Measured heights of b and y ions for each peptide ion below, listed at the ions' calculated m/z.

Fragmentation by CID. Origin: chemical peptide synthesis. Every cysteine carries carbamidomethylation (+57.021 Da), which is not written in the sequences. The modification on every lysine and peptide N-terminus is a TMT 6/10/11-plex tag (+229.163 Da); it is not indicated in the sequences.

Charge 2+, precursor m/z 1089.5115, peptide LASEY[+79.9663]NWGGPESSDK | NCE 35
343.254 18 b1
376.276 96 y1
414.291 34 b2
474.745 6 y7++
491.303 9 y2
501.323 14 b3
503.256 2 y8++
578.335 13 y3
596.296 3 y9++
630.366 24 b4
653.317 3 y10++
665.367 50 y4
774.832 6 y11++
794.409 7 y5
839.353 3 y12++
873.396 25 b5
882.869 3 y13++
891.462 44 y6
918.388 8 y14++
948.484 60 y7
987.439 59 b6
1005.505 100 y8
1173.518 49 b7
1191.584 46 y9
1230.539 32 b8
1287.561 36 b9
1305.627 20 y10
1384.614 2 b10
1513.656 29 b11
1548.657 15 y11
1600.688 4 b12
1677.699 1 y12
1687.720 17 b13
1764.732 22 y13
1802.747 51 b14
1835.769 10 y14

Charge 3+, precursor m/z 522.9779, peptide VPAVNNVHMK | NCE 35
188.642 1 y1++
322.691 43 y3++
329.239 23 b1
372.225 7 y4++
376.276 54 y1
429.247 5 y5++
486.268 9 y6++
497.328 27 b3
507.316 92 y2
530.809 28 b8++
535.803 2 y7++
596.397 44 b4
619.847 58 y9++
644.375 100 y3
710.440 20 b5
743.444 5 y4
824.483 31 b6
857.486 1 y5
923.551 35 b7

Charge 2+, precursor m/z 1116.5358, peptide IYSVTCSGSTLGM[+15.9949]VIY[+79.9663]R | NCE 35
343.254 52 b1
418.149 41 y2
506.318 100 b2
524.748 7 y8++
531.233 51 y3
568.265 4 y9++
593.350 64 b3
596.775 5 y10++
630.301 38 y4
640.291 12 y11++
692.418 83 b4
720.307 13 y12++
770.830 89 y13++
777.336 14 y5
793.466 76 b5
820.365 25 y14++
834.358 98 y6
863.881 25 y15++
945.412 76 y16++
947.442 52 y7
953.496 52 b6
1040.528 95 b7
1048.490 67 y8
1097.550 93 b8
1135.522 29 y9
1184.582 37 b9
1192.543 43 y10
1279.575 72 y11
1285.630 64 b10
1398.714 81 b11
1439.606 14 y12
1455.735 43 b12
1540.654 80 y13
1602.771 38 b13
1639.722 28 y14
1701.839 17 b14
1726.754 45 y15
1814.923 20 b15
1889.817 59 y16

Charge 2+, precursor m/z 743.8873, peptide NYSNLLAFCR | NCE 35
333.673 10 y5++
335.150 20 y2
344.213 37 b1
447.237 7 y7++
482.218 13 y3
490.753 4 y8++
507.276 27 b2
553.255 48 y4
572.284 10 y9++
594.308 35 b3
666.339 52 y5
708.351 100 b4
779.423 26 y6
821.435 92 b5
893.466 39 y7
934.520 93 b6
980.498 57 y8
1005.557 100 b7
1143.562 57 y9
1152.625 25 b8
1312.656 18 b9

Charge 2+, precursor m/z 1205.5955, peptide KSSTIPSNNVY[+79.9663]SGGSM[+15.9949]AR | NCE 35
480.223 1 y4
537.245 1 y5
587.428 14 b1
594.266 2 y6
626.245 2 y11++
674.460 7 b2
681.298 3 y7
743.935 3 b10++
761.492 6 b3
825.353 2 y15++
862.540 21 b4
868.869 1 y16++
912.385 13 y17++
924.328 9 y8
937.477 3 b13++
975.624 100 b5
1009.503 1 b15++
1023.397 7 y9
1072.677 4 b6
1083.021 1 b16++
1118.540 7 b17++
1137.439 9 y10
1159.709 9 b7
1251.482 3 y11
1273.752 15 b8
1338.514 9 y12
1387.795 5 b9
1435.567 64 y13
1486.863 7 b10
1548.651 4 y14
1649.699 5 y15
1729.893 2 b11
1736.731 3 y16
1823.763 5 y17
1873.946 1 b13
1930.968 2 b14

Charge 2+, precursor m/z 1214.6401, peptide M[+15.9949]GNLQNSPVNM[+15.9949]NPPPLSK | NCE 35
376.276 4 y1
463.308 4 y2
673.445 8 y4
770.497 20 y5
867.550 100 y6
903.456 8 b6
981.593 12 y7
990.488 12 b7
1186.609 8 b9
1242.671 8 y9
1300.652 4 b10
1438.793 16 y11
1447.687 4 b11
1525.825 8 y12
1561.730 44 b12
1639.868 4 y13
1658.783 4 b13

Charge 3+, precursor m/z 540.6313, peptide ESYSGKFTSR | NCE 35
175.119 16 y1
262.151 4 y2
359.213 24 b1
363.199 4 y3
434.266 2 y5++
446.245 17 b2
462.777 14 y6++
506.293 11 y7++
510.267 17 y4
555.813 98 b6++
587.825 13 y8++
609.308 18 b3
629.348 51 b7++
631.341 100 y9++
679.871 50 b8++
696.340 46 b4
723.387 97 b9++
753.362 4 b5
924.546 2 y6
1011.578 2 y7
1261.674 1 y9

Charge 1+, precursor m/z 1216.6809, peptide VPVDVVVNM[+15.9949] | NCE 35
478.233 2 y4
525.360 7 b3
640.387 71 b4
739.455 47 b5
838.524 86 b6
888.450 39 y8
937.592 100 b7
1051.635 64 b8

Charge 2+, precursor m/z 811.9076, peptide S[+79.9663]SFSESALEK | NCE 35
376.276 100 y1
397.169 26 b1
484.201 4 b2
505.318 50 y2
570.311 1 y8++
618.402 43 y3
631.269 21 b3
689.440 47 y4
718.301 23 b4
776.472 85 y5
847.344 18 b5
905.514 36 y6
934.376 5 b6
992.546 46 y7
1005.413 6 b7
1118.497 27 b8
1139.615 27 y8
1226.647 76 y9
1247.539 39 b9

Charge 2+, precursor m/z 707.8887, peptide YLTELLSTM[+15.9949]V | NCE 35
265.122 17 y2
366.169 11 y3
453.201 31 y4
506.318 2 b2
566.285 31 y5
607.365 4 b3
679.370 9 y6
736.408 9 b4
849.492 22 b5
909.460 2 y8
962.576 100 b6
1049.608 33 b7
1150.656 20 b8

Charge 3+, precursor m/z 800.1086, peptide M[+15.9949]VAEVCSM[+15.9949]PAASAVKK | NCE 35
615.403 100 y8++
676.354 33 b4
733.534 33 y2
775.422 33 b5
926.507 33 y13++
990.671 33 y5
1011.560 33 y15++
1169.520 33 b8